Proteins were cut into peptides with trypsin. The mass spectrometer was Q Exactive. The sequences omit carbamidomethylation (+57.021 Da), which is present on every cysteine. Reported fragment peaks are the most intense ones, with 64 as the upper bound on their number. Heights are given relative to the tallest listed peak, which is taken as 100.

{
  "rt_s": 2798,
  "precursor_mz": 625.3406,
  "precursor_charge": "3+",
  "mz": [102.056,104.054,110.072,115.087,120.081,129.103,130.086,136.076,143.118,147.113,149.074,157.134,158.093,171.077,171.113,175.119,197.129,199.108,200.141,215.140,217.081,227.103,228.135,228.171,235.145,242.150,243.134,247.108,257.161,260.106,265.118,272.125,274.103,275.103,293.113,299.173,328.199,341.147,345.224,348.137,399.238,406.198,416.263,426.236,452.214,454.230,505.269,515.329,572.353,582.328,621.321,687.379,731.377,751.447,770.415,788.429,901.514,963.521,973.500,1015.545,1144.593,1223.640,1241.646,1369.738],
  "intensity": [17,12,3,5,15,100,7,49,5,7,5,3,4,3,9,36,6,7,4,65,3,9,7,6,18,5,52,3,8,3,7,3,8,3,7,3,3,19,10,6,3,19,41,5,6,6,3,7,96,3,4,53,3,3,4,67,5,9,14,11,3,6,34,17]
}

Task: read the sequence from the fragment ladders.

The precursor at m/z 625.3406 with charge 3+ has a neutral mass of 1873.000 Da.

Take water plus a proton (19.018) as the start and read the y series from the C-terminus:
y1 175.119: +156.101 = R
y3 345.224: +170.105 = a mass that would fit A + V, or G + L/I
y4 416.263: +71.039 = A
y5 515.329: +99.066 = V
y6 572.353: +57.024 = G
y7 687.379: +115.026 = D
y8 788.429: +101.050 = T
y9 901.514: +113.085 = L/I
y10 1015.545: +114.031 = N
y11 1144.593: +129.048 = E
y12 1241.646: +97.053 = P
y13 1369.738: +128.092 = K
Intact peptide (MH+) less the final y ion: 504.27 = an unassigned stretch

b fragments, read from the N-terminus, starting with one proton (1.007):
b2 243.134: +242.127 = a mass that would fit E + L/I, or K + N
b3 406.198: +163.064 = Y
b4 505.269: +99.071 = V
b? 973.500: +468.231 = an unassigned stretch

These steps get as far as [242.127]YVKPENLTDGVA[170.105]R, leaving the gaps open. L stands for leucine or isoleucine, which have the same mass.

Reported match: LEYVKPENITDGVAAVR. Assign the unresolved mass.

242.127 Da is LE, whose residues add up to 242.127.
170.105 Da is AV, whose residues add up to 170.106.
The peptide's calculated mass is 1872.995 Da.

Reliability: 99%
Assignments: 572.353 (y6); 788.429 (y8); 215.140 (a2); 687.379 (y7); 243.134 (b2); 136.076 (immonium Y); 416.263 (y4); 175.119 (y1); 1241.646 (y12); 406.198 (b3); 341.147 (internal PEN); 102.056 (immonium E); 1369.738 (y13); 973.500 (b8); 1015.545 (y10); 345.224 (y3); 171.113 (internal VA); 227.103 (internal PE); 257.161 (y2-NH3); 274.103 (internal TDG); 265.118 (internal EY-CO); 293.113 (internal EY); 199.108 (internal PE-CO); 228.135 (internal NI); 515.329 (y5); 454.230 (internal PENI); 228.171 (internal VK); 1223.640 (y12-H2O); 143.118 (internal VA-CO); 901.514 (y9); 242.150 (internal VAA); 158.093 (y1-NH3); 621.321 (y12++); 770.415 (y8-H2O); 200.141 (internal NI-CO); 328.199 (y3-NH3); 272.125 (internal DGV); 399.238 (y4-NH3); 217.081 (internal TD); 299.173 (internal GVAA); 275.103 (internal EY-H2O); 1144.593 (y11); 505.269 (b4)